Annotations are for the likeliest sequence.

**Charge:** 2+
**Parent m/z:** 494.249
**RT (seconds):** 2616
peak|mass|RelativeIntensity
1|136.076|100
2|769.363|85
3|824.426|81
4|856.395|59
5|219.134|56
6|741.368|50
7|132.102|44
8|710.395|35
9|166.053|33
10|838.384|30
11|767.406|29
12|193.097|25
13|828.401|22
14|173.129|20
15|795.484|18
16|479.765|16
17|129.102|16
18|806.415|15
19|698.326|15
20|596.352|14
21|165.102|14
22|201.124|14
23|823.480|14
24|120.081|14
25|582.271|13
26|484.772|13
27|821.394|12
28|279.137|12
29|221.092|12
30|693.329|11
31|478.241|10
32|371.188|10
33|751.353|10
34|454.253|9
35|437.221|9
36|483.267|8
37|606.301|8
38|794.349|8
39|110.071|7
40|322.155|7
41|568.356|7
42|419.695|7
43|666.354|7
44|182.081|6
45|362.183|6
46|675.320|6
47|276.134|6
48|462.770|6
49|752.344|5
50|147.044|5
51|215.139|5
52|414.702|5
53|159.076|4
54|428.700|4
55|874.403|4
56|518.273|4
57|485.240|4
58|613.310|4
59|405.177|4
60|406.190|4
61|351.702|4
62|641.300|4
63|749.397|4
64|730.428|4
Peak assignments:
m/z 132.102: y1
m/z 219.134: y2
m/z 666.354: y6
m/z 767.406: y7
m/z 824.426: y8
m/z 221.092: b2
m/z 478.241: b4
m/z 641.300: b5
m/z 698.326: b6
m/z 769.363: b7
m/z 856.395: b8
m/z 428.700: b8 2+
m/z 201.124: y2-H2O
m/z 749.397: y7-H2O
m/z 806.415: y8-H2O
m/z 751.353: b7-H2O
m/z 838.384: b8-H2O
m/z 419.695: b8-H2O 2+
m/z 193.097: a2
m/z 613.310: a5
m/z 741.368: a7
m/z 828.401: a8
m/z 485.240: prec-H2O 2+
m/z 159.076: internal GT
m/z 136.076: immonium Y
Suggested sequence: YGTRYGASL [almost certain]
Calculated mass: 986.4821 Da
Cleavages seen: 8 of 8
Organism: Homo sapiens
Observed mass: 986.483 Da
Residues whose order the peaks leave open: none

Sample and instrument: The sample is from Homo sapiens. Recorded for this sample: extract: HLA-I bound peptides (immunoprecipitation). Note that the peptides were measured with no protease digestion. Instrument = Orbitrap Fusion Lumos; fragmentation = HCD.